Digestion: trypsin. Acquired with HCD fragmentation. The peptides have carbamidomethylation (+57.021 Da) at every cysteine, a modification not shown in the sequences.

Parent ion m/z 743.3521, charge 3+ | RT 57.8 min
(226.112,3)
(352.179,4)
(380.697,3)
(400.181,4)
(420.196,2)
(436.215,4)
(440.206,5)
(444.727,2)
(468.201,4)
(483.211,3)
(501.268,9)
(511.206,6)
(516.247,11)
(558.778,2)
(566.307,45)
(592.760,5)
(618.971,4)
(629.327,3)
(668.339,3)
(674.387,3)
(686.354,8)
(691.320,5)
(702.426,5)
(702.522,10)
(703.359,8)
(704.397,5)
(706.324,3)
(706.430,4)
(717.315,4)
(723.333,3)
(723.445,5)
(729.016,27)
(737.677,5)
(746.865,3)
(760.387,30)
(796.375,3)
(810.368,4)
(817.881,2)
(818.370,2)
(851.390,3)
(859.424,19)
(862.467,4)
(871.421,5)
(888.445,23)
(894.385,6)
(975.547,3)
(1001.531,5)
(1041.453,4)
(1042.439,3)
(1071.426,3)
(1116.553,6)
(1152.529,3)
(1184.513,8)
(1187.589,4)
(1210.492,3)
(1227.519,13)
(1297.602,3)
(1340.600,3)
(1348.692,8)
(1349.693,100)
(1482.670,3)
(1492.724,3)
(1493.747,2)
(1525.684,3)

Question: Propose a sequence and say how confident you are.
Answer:
  (carb)-LGCHPQTGFADIQGHPFFR (secure, 99%)

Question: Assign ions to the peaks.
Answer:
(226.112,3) ?
(352.179,4) ?
(380.697,3) y(6)^2
(400.181,4) ?
(420.196,2) int QGHP
(436.215,4) y(7)-17^2
(440.206,5) ?
(444.727,2) y(7)^2
(468.201,4) ?
(483.211,3) a(4)
(501.268,9) y(8)^2
(511.206,6) b(4)
(516.247,11) ?
(558.778,2) y(9)^2
(566.307,45) y(4)
(592.760,5) ?
(618.971,4) y(16)^3
(629.327,3) ?
(668.339,3) ?
(674.387,3) ?
(686.354,8) ?
(691.320,5) y(18)^3
(702.426,5) ?
(702.522,10) ?
(703.359,8) y(5)
(704.397,5) ?
(706.324,3) ?
(706.430,4) ?
(717.315,4) ?
(723.333,3) ?
(723.445,5) ?
(729.016,27) ?
(737.677,5) parent-17^3
(746.865,3) y(13)^2
(760.387,30) y(6)
(796.375,3) ?
(810.368,4) ?
(817.881,2) ?
(818.370,2) ?
(851.390,3) ?
(859.424,19) y(15)^2
(862.467,4) ?
(871.421,5) y(7)-17
(888.445,23) y(7)
(894.385,6) b(8)
(975.547,3) ?
(1001.531,5) y(8)
(1041.453,4) b(9)
(1042.439,3) ?
(1071.426,3) ?
(1116.553,6) y(9)
(1152.529,3) ?
(1184.513,8) ?
(1187.589,4) y(10)
(1210.492,3) b(11)-17
(1227.519,13) b(11)
(1297.602,3) ?
(1340.600,3) b(12)
(1348.692,8) ?
(1349.693,100) ?
(1482.670,3) ?
(1492.724,3) y(13)
(1493.747,2) ?
(1525.684,3) b(14)